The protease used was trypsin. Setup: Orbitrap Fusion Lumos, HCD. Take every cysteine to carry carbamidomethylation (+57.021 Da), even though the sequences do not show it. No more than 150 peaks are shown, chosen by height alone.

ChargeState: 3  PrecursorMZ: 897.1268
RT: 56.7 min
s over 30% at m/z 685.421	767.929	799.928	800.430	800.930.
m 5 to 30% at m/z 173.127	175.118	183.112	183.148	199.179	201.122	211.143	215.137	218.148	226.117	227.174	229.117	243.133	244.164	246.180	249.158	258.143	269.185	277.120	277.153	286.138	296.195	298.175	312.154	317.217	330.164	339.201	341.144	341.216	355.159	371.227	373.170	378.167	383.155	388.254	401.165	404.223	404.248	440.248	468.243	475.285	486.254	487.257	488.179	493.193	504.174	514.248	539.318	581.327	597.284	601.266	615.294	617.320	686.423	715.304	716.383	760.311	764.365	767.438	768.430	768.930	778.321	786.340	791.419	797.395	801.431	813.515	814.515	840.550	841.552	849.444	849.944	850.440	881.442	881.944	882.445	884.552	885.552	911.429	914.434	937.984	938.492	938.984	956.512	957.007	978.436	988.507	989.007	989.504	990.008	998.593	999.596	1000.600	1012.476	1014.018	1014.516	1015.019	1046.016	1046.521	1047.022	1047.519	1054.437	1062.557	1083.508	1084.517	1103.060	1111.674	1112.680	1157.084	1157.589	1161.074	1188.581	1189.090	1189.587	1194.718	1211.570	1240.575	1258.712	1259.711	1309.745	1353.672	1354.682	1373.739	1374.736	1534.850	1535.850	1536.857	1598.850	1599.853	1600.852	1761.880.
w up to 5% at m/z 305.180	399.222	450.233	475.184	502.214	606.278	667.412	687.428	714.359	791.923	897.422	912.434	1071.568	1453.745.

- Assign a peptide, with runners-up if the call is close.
  #1 LSLGDLDTLM(+31.99)PQDM(+15.99)INAKPISAAVK (confidence 0.90)

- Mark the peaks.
  173.127 a2
183.112 b2-18
183.148 internal-PI-28
201.122 b2
211.143 internal-PI
215.137 internal-TL
226.117 internal-PQ
229.117 internal-DL
246.180 y2
258.143 internal-SLG
277.120 internal-LM(+31.99)
286.138 internal-LGD
296.195 b3-18
298.175 internal-PIS
312.154 internal-LDT-18
317.217 y3
330.164 internal-LDT
341.144 internal-PQD
371.227 b4
373.170 internal-SLGD
378.167 internal-TLM(+31.99)
388.254 y4
399.222 internal-LGDL
401.165 internal-GDLD
440.248 internal-PISAA
468.243 b5-18
475.285 y5
486.254 b5
487.257 b5 iso1
488.179 internal-PQDM(+15.99)
493.193 internal-DTLM(+31.99)
504.174 internal-M(+31.99)PQD
539.318 internal-PISAAV
581.327 b6-18
601.266 internal-PQDM(+15.99)I
667.412 y7-18
685.421 y7
686.423 y7 iso1
687.428 y7 iso2
714.359 b7
715.304 internal-PQDM(+15.99)IN
767.929 y15-64^2
768.430 y15-64^2 iso1
768.930 y15-64^2 iso2
791.419 y15-17^2
791.923 y15-17^2 iso1
797.395 b8-18
799.928 y15^2
800.430 y15^2 iso1
800.930 y15^2 iso2
801.431 y15^2 iso3
813.515 y8
814.515 y8 iso1
849.444 y16-64^2
849.944 y16-64^2 iso1
850.440 y16-64^2 iso2
881.442 y16^2
881.944 y16^2 iso1
882.445 y16^2 iso2
884.552 y9
885.552 y9 iso1
937.984 y17^2
938.492 y17^2 iso1
956.512 y18-64^2
957.007 y18-64^2 iso1
988.507 y18^2
989.007 y18^2 iso1
989.504 y18^2 iso2
990.008 y18^2 iso3
998.593 y10
999.596 y10 iso1
1000.600 y10 iso2
1014.018 y19-64^2
1014.516 y19-64^2 iso1
1015.019 y19-64^2 iso2
1046.016 y19^2
1046.521 y19^2 iso1
1047.022 y19^2 iso2
1047.519 y19^2 iso3
1111.674 y11
1112.680 y11 iso1
1188.581 b11
1194.718 y12-64
1258.712 y12
1259.711 y12 iso1
1309.745 y13-64
1373.739 y13
1374.736 y13 iso1
1534.850 y15-64
1535.850 y15-64 iso1
1536.857 y15-64 iso2
1598.850 y15
1599.853 y15 iso1
1600.852 y15 iso2
1761.880 y16

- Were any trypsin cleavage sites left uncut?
  Count: 0.

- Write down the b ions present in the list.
  b2, b4, b5, b7 and b11.

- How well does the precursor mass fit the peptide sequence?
  Since the calculated m/z is 897.1311, the error works out to -4.8 ppm.

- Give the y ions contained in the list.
  y2, y3, y4, y5, y7, y8, y9, y10, y11, y12, y13, y15, y16, y17, y18 and y19.